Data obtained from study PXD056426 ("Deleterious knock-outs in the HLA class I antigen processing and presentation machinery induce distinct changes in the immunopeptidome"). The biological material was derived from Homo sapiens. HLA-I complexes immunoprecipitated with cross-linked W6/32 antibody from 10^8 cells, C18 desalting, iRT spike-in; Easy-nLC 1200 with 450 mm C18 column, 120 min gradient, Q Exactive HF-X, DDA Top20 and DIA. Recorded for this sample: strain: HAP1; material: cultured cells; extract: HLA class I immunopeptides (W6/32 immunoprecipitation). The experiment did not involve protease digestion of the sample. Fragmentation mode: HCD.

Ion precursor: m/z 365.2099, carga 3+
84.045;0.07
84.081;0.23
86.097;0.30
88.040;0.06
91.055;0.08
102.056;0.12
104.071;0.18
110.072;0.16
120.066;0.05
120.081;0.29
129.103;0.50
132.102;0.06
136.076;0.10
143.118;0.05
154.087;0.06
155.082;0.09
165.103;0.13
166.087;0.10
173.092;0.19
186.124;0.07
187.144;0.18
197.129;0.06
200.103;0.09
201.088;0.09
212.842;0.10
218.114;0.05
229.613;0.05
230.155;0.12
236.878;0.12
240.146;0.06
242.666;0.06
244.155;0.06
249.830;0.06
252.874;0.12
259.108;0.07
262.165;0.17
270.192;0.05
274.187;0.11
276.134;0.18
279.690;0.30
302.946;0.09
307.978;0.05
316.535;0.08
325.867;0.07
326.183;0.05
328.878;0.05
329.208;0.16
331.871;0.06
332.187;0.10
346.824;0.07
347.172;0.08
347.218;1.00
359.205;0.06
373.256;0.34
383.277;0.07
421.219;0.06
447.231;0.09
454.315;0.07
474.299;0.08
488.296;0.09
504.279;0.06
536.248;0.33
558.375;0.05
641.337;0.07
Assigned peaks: 274.187 is y2 | 373.256 is y3 | 558.375 is y5 | 279.690 is y5(2+) | 421.219 is b3 | 536.248 is b4 | 242.666 is y4-NH3(2+) | 240.146 is b2-H2O | 359.205 is p-H2O(3+) | 84.081 is imm. K-NH3 | 88.040 is imm. D | 136.076 is imm. Y
Hits:
- RTYDGKVRV - firm, 99%
Modifications: none
Chemical formula: C47H80N16O14
Share of listed intensity explained: 21%
Bond coverage: 4 of 8
Protein match: Endoribonuclease Dicer (DICER1, Q9UPY3)
Protein positions: 1872-1880
Taxon: Homo sapiens
Observed mass: 1092.608 Da
Order not fixed by the main ion series: R1-Y3, G5-K6, R8-V9